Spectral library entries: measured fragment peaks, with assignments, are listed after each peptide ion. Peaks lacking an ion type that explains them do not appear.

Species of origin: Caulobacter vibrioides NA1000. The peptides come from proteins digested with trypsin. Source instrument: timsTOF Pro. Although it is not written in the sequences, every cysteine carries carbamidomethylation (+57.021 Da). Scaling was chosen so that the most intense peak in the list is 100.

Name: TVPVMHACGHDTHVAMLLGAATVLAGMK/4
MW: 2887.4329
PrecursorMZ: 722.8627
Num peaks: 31
335.173 10 y3+
406.209 23 y4+
510.273 3 b5-H2O+
519.294 44 y5+
528.288 7 b5+
536.268 4 int(PVMHA)
618.366 43 y6+
719.410 69 y7+
771.852 4 b14++
772.356 6 b14++ M+1
790.449 33 y8+
842.470 5 y17++
843.476 10 y9-H2O+
861.480 18 y9+
872.888 13 b16++
900.494 9 y10-H2O+
918.507 86 y10+
929.427 10 b17++
1013.583 7 y11-H2O+
1031.587 26 y11+
1144.675 9 y12+
1443.645 6 b13+
1613.732 20 b15+
1829.865 7 a17+
1857.862 32 b17+
2027.953 29 b19+
2070.990 7 a20+
2098.997 5 b20+
2670.317 34 y26-H2O+
2688.321 100 y26+
2769.400 9 y27-H2O+
Estimated probability: 0.99

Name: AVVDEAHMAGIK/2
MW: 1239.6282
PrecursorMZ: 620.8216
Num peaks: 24
270.185 7 b3+
317.217 11 y3+
364.207 13 y7++
385.203 5 b4+
388.255 5 y4+
419.717 14 y8-H2O++
453.173 6 int(DEAH)
491.224 6 b10++
519.292 18 y5+
535.768 58 y10++
576.296 8 y11-H2O++
585.284 6 b6+
585.302 18 y11++
611.817 6 p-H2O++
656.354 17 y6+
727.386 9 y7+
838.418 4 y8-H2O+
853.400 5 b8+
856.425 12 y8+
857.433 12 y8+ M+1
924.428 23 b9+
971.466 34 y9+
1070.523 29 y10+
1240.632 100 p+
Estimated probability: 0.99